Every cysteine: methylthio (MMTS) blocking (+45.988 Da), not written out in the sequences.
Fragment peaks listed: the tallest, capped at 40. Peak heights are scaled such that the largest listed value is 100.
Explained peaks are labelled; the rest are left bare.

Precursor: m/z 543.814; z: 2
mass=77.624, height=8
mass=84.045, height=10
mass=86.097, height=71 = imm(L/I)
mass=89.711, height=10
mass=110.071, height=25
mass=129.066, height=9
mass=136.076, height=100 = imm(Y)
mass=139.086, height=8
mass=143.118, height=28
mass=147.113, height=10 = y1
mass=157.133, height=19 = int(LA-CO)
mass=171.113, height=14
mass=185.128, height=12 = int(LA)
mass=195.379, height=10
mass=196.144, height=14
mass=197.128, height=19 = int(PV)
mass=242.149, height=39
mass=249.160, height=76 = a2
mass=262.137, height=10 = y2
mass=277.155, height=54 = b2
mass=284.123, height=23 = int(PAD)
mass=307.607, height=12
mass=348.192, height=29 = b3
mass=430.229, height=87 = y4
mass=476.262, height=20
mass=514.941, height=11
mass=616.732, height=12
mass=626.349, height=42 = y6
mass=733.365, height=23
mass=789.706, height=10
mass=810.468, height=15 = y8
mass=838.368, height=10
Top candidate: YLALPVPADK [near certain]
PTMs: none | Molecular formula: C52H83N11O14 | Monoisotopic mass: 1085.6121 Da | Intensity explained: 68% | Backbone bonds with an ion: 6 of 9 | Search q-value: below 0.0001 | Measured neutral mass: 1085.613 Da

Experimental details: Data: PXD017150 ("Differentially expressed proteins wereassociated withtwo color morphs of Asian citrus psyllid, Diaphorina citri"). The sample was sourced from Diaphorina citri. Digestion enzyme: trypsin. Instrument for these spectra: Q Exactive.